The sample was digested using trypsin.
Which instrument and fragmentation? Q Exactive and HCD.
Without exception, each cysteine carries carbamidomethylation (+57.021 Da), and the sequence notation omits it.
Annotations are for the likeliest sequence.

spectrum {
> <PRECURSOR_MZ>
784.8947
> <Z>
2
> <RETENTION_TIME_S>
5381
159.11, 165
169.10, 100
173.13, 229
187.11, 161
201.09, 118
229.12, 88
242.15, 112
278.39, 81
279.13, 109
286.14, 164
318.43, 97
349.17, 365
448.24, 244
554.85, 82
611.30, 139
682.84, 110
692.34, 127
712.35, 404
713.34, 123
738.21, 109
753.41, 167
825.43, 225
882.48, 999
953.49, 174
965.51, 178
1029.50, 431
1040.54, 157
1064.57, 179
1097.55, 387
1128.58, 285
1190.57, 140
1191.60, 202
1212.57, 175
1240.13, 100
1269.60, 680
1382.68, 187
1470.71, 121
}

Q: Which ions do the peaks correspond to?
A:
- 1269.60: y(12)
- 712.35: y(6)
- 1097.55: y(10)
- 349.17: y(3)
- 448.24: y(4)
- 825.43: y(7)
- 1382.68: y(13)
- 1212.57: y(11)
- 953.49: y(8)
- 159.11: a(2)
- 286.14: internal LGD
- 187.11: b(2)
- 1040.54: y(9)
- 611.30: y(5)
- 242.15: internal QI
- 682.84: y(13)-H2O++
- 169.10: b(2)-H2O

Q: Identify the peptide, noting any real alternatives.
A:
1. VSLGDGSQITYVSDK [0.99]

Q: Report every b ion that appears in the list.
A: b2.